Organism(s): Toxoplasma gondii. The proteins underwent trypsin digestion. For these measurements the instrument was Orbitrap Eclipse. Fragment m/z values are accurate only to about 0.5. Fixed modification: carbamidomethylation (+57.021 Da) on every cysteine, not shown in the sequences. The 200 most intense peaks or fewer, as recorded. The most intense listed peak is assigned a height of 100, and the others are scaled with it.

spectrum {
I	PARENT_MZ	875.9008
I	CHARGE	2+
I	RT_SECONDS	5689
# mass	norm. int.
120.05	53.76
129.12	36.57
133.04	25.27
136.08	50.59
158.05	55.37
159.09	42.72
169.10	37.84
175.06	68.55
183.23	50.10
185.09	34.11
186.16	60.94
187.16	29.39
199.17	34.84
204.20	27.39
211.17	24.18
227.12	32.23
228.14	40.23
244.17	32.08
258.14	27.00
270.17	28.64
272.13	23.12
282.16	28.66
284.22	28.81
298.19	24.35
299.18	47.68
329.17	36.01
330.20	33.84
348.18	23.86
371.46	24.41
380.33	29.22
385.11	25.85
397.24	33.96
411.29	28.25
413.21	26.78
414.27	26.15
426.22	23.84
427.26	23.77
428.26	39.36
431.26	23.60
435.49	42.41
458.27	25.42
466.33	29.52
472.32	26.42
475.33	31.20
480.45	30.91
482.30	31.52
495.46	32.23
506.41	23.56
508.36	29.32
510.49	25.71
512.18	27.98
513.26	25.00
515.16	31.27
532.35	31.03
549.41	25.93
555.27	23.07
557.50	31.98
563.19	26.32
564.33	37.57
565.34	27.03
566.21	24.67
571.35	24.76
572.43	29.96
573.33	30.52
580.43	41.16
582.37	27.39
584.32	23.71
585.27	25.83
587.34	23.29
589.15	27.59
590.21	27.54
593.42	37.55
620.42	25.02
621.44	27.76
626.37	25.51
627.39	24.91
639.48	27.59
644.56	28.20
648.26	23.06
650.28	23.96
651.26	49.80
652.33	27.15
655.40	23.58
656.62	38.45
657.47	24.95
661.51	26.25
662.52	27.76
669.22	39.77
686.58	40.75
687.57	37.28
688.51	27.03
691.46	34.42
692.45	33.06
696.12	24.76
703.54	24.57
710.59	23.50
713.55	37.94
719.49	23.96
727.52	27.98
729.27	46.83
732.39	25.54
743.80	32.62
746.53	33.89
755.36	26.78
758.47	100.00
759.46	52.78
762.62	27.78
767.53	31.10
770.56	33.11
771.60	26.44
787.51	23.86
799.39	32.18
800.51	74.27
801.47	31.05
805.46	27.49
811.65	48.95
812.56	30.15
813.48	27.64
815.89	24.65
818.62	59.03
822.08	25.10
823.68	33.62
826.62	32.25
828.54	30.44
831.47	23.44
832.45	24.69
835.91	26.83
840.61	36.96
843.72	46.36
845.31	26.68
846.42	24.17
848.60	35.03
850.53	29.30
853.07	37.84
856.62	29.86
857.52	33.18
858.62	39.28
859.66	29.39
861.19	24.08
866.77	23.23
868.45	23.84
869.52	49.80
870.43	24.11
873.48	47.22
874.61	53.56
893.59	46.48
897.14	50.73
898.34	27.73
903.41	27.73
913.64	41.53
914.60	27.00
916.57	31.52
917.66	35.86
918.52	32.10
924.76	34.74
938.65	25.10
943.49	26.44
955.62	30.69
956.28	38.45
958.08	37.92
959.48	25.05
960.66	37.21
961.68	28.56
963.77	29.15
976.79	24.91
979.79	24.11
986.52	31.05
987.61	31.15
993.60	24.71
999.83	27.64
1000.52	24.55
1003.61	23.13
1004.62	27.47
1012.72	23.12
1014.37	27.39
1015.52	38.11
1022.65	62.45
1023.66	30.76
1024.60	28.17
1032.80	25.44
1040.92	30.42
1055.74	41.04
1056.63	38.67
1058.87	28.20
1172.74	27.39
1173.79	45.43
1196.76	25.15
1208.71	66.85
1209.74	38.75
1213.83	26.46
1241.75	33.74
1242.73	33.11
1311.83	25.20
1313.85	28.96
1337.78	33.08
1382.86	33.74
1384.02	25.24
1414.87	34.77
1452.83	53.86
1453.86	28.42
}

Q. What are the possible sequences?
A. NALDEWEELAFEER (confidence 0.99)

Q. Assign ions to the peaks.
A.
120.05 F immonium
158.05 a2
175.06 y1
186.16 b2
282.16 b3-NH3
299.18 b3
580.43 y4
651.26 y5
652.33 y5 M+1
729.27 b6
893.59 y7
987.61 b8
1022.65 y8
1023.66 y8 M+1
1208.71 y9
1209.74 y9 M+1
1337.78 y10
1452.83 y11
1453.86 y11 M+1

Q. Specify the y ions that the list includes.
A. y1, y4, y5, y7, y8, y9, y10 and y11.

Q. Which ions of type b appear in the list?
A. b2, b3, b6 and b8.

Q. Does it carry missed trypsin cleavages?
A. Zero missed sites.